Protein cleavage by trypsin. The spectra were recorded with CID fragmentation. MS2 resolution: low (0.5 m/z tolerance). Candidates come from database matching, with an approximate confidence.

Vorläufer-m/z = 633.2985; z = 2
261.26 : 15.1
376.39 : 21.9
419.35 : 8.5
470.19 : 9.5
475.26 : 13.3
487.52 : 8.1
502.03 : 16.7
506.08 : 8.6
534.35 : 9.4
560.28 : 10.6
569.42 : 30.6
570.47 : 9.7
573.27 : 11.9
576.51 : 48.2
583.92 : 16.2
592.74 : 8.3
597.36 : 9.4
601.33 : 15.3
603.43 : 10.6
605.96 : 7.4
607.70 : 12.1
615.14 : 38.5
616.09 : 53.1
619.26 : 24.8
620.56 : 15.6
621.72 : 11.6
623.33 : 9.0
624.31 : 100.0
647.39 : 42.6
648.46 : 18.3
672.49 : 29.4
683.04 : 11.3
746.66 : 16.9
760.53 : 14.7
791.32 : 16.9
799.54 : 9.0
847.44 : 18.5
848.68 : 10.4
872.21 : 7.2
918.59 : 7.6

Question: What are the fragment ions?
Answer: y3 261.26 | y4 376.39 | b4 419.35 | y5 475.26 | b5 506.08 | y6 576.51 | b6-H2O 601.33 | b6 619.26 | prec-H2O(2+) 624.31 | y7 647.39 | y7 13C 648.46 | y8 760.53 | b8 791.32 | y9 847.44 | b9-H2O 872.21

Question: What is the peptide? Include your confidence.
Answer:
* SSDESIATVDGGK: high, 99%

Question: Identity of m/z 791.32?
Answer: What appears at m/z 791.32 is b8, namely the first 8 residues (SSDESIAT), charge 1+.

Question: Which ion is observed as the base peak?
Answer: Peak m/z 624.31 -> prec-H2O(2+): the whole peptide after loss of water.